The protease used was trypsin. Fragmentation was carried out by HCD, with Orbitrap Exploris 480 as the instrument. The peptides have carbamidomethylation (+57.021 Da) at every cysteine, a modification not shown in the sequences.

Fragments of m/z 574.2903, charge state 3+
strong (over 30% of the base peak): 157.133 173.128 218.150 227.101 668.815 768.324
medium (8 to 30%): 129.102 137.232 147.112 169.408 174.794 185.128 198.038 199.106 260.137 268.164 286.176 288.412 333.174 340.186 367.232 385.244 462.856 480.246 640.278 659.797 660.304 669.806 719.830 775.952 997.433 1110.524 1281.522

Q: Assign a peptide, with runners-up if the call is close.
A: AITVPELTQQCFDAK (confident)

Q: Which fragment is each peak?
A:
147.11  y1
218.15  y2
333.17  y3
480.25  y4
640.28  y5
768.32  y6
997.43  y8
1110.52  y9
668.82  y11 2+
185.13  b2
286.18  b3
385.24  b4
129.10  y1-H2O
659.80  y11-H2O 2+
660.30  y11-NH3 2+
268.16  b3-H2O
367.23  b4-H2O
157.13  a2
199.11  int. PE-CO
227.10  int. PE
340.19  int. PEL

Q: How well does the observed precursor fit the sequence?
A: -0.6 ppm, based on a calculated m/z of 574.2907.

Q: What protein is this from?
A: Tubulin beta-1 chain (mec-7, P12456), residues 283 to 297.

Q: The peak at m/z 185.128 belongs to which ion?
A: m/z 185.128 corresponds to b2, i.e. the first 2 residues (AI), charge 1+.

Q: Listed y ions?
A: y1, y2, y3, y4, y5, y6, y8, y9 and y11.